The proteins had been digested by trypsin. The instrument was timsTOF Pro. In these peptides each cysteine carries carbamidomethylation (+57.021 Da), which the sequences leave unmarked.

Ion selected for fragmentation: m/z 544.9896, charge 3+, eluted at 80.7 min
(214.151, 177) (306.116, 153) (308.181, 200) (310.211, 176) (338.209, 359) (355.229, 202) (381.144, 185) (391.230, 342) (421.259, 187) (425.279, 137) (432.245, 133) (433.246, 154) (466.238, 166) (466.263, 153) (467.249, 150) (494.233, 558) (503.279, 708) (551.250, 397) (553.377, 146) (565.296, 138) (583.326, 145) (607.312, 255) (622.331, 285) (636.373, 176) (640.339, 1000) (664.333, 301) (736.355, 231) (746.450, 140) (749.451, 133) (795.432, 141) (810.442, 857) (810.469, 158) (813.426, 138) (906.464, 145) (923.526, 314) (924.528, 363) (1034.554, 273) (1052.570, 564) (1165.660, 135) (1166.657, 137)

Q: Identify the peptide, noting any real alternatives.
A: ILQLLELGIHADGLK (confidence 99%)

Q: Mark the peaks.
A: 432.245 y4, 503.279 y5, 640.339 y6, 810.442 y8, 923.526 y9, 1052.570 y10, 1165.660 y11, 583.326 y11^2, 355.229 b3, 622.331 y6-H2O, 1034.554 y10-H2O, 338.209 b3-NH3, 924.528 y9 M+1, 1166.657 y11 M+1

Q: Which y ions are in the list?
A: y4, y5, y6, y8, y9, y10 and y11.

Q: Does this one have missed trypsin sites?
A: None present.